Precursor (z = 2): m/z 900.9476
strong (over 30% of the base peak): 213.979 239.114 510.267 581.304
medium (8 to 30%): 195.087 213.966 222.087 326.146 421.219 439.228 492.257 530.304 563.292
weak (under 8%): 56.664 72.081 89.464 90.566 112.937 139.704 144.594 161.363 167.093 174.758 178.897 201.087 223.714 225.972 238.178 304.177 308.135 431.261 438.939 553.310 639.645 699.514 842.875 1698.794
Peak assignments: 581.304 b6, 239.114 b2, 510.267 b5, 563.292 b6-H2O, 326.146 b3, 439.228 b4, 492.257 b5-H2O, 530.304 y4, 553.310 a6, 308.135 b3-H2O, 72.081 immonium V
Suggested sequence: THSLAAPYVDTDLQNR
ID confidence: good, 90%
Monoisotopic mass: 1799.8802 Da; Matched intensity: 62%; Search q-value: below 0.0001; From protein: Lectin, mannose-binding 2 (CNAG_04111, J9VQU8); Protein's organism: Cryptococcus neoformans; Residues the ladder does not order: T1-H2, P7-D12, L13-R16

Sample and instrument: This one is from Cryptococcus neoformans VNI. Cells were broken by bead beating in lysis buffer and the cytoplasmic extract was cleaned on a concentrator gel. Proteins were reduced, alkylated and digested in-gel with trypsin. Label-free nanoLC-MS/MS was run on an EASY-nLC1000 with a Q Exactive HF. Sample conditions: strain: clinical isolate 2807 (VNI); material: cytoplasmic protein extract of yeast cells; medium: minimal medium. The proteins had been digested by trypsin. The peptides were measured on Q Exactive HF.